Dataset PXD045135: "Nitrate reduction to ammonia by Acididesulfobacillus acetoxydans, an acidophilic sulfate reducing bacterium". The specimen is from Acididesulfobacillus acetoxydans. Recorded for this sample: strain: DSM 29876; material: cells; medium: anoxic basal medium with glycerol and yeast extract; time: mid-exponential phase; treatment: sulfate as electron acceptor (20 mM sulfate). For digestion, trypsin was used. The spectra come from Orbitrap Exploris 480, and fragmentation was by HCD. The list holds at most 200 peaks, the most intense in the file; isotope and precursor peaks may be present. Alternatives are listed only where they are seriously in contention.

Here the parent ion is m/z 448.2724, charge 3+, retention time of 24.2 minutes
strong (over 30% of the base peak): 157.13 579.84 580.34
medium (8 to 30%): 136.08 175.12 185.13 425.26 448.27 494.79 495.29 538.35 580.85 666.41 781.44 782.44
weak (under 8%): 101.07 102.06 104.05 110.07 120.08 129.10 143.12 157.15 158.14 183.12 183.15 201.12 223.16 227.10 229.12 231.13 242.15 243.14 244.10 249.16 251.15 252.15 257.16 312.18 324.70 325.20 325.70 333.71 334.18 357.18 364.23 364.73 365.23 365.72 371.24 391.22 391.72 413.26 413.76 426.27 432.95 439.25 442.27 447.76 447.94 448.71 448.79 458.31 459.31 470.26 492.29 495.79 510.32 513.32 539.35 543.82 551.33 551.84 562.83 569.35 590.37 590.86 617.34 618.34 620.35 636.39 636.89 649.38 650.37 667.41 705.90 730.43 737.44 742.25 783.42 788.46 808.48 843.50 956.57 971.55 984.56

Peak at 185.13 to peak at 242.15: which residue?
Observed difference: 57.02. Matching residue: glycine (G). Residue mass: 57.02.

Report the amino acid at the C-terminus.
R, arginine.

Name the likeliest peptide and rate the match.
1. ALGLYANIRPVR	secure, 99%

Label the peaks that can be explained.
y1	175.12
y3	371.24
y7^2+	413.26
y8^2+	494.79
y9^2+	551.33
y10^2+	579.84
y11^2+	636.39
b2	185.13
b3	242.15
y2-NH3	257.16
y4-NH3	510.32
y6-NH3	737.44
y7-NH3	808.48
y8-NH3	971.55
a2	157.13
prec-H2O^3+	442.27
prec^3+	448.27
internal-GLY	334.18
Y immonium	136.08
a2 iso1	158.14
y7^2+ iso1	413.76
y8^2+ iso1	495.29
y8^2+ iso2	495.79
y9^2+ iso1	551.84
y10^2+ iso1	580.34
y10^2+ iso2	580.85
y11^2+ iso1	636.89

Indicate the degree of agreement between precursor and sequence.
Expected m/z 448.2700; deviation +5.4 ppm.